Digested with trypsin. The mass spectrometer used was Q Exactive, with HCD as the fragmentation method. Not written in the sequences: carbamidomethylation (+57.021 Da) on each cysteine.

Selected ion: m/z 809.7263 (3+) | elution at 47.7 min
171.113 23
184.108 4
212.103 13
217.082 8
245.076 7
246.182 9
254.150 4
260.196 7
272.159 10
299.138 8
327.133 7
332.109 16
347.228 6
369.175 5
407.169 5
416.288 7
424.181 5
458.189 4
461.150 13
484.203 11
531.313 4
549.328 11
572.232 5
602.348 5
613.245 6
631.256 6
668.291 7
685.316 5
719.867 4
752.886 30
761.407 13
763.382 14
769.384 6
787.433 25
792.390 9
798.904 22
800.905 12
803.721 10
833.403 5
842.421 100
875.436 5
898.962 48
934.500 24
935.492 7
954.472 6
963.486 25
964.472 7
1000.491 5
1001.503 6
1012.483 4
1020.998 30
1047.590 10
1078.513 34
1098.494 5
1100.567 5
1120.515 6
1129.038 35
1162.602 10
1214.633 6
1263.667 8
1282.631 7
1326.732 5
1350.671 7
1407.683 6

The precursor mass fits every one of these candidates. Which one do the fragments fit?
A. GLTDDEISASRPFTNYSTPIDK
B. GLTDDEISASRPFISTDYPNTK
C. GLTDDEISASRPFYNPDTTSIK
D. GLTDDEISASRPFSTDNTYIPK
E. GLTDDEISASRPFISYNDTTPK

Answer: C (GLTDDEISASRPFYNPDTTSIK). b and y ions matched in the spectrum: 13 for A, 14 for B, 18 for C, 13 for D and 13 for E.

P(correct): 99%
Annotated peaks: 171.113 (b2) | 184.108 (internal NP-CO) | 212.103 (internal NP) | 217.082 (internal TD) | 245.076 (internal DE) | 254.150 (b3-H2O) | 260.196 (y2) | 272.159 (b3) | 327.133 (internal NPD) | 332.109 (internal TDD) | 347.228 (y3) | 369.175 (b4-H2O) | 461.150 (internal TDDE) | 484.203 (b5-H2O) | 531.313 (y5-H2O) | 549.328 (y5) | 613.245 (b6-H2O) | 631.256 (b6) | 719.867 (y12 2+) | 761.407 (y7) | 763.382 (y13 2+) | 798.904 (y14 2+) | 803.721 (precursor-H2O 3+) | 833.403 (y15-H2O 2+) | 842.421 (y15 2+) | 875.436 (y8) | 898.962 (y16 2+) | 954.472 (y17-H2O 2+) | 963.486 (y17 2+) | 1012.483 (y18-NH3 2+) | 1020.998 (y18 2+) | 1078.513 (y19 2+) | 1120.515 (y20-NH3 2+) | 1129.038 (y20 2+) | 1282.631 (y11)